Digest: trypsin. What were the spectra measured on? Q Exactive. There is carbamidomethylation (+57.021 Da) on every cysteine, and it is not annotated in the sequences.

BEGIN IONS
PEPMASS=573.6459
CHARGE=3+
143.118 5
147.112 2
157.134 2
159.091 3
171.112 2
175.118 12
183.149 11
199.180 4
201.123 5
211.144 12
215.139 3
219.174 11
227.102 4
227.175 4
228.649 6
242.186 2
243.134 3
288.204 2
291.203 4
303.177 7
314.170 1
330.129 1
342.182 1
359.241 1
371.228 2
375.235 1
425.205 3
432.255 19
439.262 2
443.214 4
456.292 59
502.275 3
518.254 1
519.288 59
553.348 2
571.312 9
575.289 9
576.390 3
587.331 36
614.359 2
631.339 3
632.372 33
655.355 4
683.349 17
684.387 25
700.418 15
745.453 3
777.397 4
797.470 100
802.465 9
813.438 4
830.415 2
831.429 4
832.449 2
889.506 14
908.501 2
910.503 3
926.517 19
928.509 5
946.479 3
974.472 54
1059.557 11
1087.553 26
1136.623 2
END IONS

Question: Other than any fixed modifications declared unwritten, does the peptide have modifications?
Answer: Nope.

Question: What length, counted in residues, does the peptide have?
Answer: Its length is 15 residues.

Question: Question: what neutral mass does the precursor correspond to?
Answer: Result 1717.916 Da; calc: (m/z − 1.00728) × 3.

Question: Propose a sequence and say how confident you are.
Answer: RYISYFSGLLSGSIR (99%)

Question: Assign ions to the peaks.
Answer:
y1 175.118
y2 288.204
y3 375.235
y4 432.255
y5 519.288
y6 632.372
y7 745.453
y9 889.506
b5 683.349
b5^2+ 342.182
b6 830.415
b8 974.472
b9 1087.553
y6-18 614.359
b4-18 502.275
a5 655.355
a8 946.479
a9 1059.557
int(SGLL) 371.228

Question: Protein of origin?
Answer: Tensin-2 (TNS2, Q63HR2), residues 282 to 296.

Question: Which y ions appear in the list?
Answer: y1, y2, y3, y4, y5, y6, y7 and y9.

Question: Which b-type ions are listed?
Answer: b5, b6, b8 and b9.

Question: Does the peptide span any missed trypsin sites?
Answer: Cleavage was missed after R1, for a total of 1.